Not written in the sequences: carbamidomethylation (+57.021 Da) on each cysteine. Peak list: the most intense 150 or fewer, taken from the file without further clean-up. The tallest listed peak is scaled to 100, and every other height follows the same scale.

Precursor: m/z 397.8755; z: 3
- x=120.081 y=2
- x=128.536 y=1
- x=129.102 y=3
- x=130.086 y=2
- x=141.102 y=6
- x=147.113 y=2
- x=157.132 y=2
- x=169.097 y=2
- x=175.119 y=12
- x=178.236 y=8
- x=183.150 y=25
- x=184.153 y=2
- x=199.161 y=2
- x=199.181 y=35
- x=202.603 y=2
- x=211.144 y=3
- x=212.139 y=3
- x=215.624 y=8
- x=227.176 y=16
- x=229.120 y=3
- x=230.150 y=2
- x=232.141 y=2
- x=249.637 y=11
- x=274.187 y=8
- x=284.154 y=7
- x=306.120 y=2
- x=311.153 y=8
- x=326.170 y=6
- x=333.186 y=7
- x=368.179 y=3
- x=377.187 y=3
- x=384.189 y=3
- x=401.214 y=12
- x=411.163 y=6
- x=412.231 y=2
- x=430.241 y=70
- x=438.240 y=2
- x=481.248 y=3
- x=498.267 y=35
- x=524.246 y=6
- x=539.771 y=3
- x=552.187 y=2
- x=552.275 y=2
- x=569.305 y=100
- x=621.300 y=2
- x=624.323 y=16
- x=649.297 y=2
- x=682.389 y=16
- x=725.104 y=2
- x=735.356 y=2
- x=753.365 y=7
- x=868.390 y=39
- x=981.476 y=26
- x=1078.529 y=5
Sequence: LPLDEGHPTGR - 99%
Mods: none; Explained intensity: 45%; Bond coverage: 10 of 10; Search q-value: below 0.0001; Protein: UDP-glucose 4-epimerase (LOC113494210, A0A7E5VIV4); Organism: Trichoplusia ni; Precursor neutral mass: 1190.605 Da
Marked peaks:
- 175.119: y1
- 232.141: y2
- 333.186: y3
- 430.241: y4
- 215.624: y4^2
- 284.154: y5^2
- 624.323: y6
- 753.365: y7
- 377.187: y7^2
- 868.390: y8
- 981.476: y9
- 1078.529: y10
- 539.771: y10^2
- 211.144: b2
- 412.231: y4-18
- 735.356: y7-18
- 368.179: y7-18^2
- 183.150: a2
- 229.120: internal LD
- 326.170: internal PLD
- 649.297: internal PLDEGH
- 184.153: a2 13C

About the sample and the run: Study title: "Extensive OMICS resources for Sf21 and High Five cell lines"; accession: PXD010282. Species in the dataset: Spodoptera frugiperda and Trichoplusia ni. Conditions of this sample: strain: High Five; material: cells; extract: tryptic peptides, high pH reversed-phase prefractionated; method: MaxQuant Andromeda peak list, HCD FTMS. enzyme=trypsin. Multiply charged fragments may be listed at their singly charged m/z, since the data were charge-deconvoluted.